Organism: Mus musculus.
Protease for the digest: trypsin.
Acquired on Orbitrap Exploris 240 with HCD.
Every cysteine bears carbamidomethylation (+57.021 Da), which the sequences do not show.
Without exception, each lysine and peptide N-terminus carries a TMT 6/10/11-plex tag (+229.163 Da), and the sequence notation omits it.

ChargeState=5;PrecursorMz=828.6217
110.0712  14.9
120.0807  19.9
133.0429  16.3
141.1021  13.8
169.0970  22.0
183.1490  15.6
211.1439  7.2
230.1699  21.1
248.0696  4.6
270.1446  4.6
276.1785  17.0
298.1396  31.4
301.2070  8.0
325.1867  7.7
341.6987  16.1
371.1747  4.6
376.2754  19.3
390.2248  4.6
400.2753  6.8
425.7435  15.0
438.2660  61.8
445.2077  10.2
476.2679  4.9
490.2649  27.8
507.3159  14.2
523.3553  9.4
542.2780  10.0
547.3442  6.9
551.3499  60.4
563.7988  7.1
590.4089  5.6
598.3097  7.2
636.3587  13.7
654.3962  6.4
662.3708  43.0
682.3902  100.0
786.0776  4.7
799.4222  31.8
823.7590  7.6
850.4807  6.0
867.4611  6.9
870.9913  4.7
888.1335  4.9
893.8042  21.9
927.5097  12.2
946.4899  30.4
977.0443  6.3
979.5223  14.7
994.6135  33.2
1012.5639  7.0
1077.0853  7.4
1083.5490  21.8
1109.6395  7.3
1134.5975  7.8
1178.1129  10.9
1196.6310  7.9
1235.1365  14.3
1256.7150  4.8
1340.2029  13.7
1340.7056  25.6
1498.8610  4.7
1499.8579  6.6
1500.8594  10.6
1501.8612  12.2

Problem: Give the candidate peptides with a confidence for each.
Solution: AHIMPAEFSSCPLNSDEAVNKWLHFYEMK
Match confidence: confident, 99%

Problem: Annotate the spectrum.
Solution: 110.0712 [immonium H] | 120.0807 [immonium F] | 133.0429 [immonium C(cam)] | 141.1021 [int(PA-CO)] | 169.0970 [int(PA)] | 183.1490 [int(PL-CO)] | 211.1439 [int(PL)] | 230.1699 [tag ion] | 248.0696 [int(SC)] | 276.1785 [b3++] | 298.1396 [int(PAE)] | 301.2070 [b1] | 325.1867 [int(PLN)] | 341.6987 [b4++] | 371.1747 [int(CPL)] | 376.2754 [y1] | 390.2248 [b5++] | 425.7435 [b6++] | 438.2660 [b2] | 445.2077 [int(PAEF)] | 490.2649 [b7++] | 507.3159 [y2] | 523.3553 [a3] | 542.2780 [y6++] | 551.3499 [b3] | 563.7988 [b8++] | 598.3097 [b9-H2O++] | 636.3587 [y3] | 654.3962 [a4] | 682.3902 [b4] | 799.4222 [y4] | 823.7590 [y16+++] | 850.4807 [b6] | 893.8042 [y18+++] | 927.5097 [y10++] | 946.4899 [y5] | 977.0443 [y11++] | 979.5223 [b7] | 1012.5639 [y12++] | 1077.0853 [y13++] | 1083.5490 [y6] | 1134.5975 [y14++] | 1178.1129 [y15++] | 1196.6310 [y7] | 1235.1365 [y16++] | 1340.2029 [y18++] | 1340.7056 [y18++ iso1]

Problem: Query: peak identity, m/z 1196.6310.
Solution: The peak at m/z 1196.6310 is y7: the last 7 residues (LHFYEMK), charge 1+.

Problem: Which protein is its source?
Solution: Ester hydrolase C11orf54 homolog (Q91V76), residues 216 to 244; number of other genes with the same peptide: 1.

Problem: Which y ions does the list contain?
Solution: y1, y2, y3, y4, y5, y6, y7, y10, y11, y12, y13, y14, y15, y16 and y18.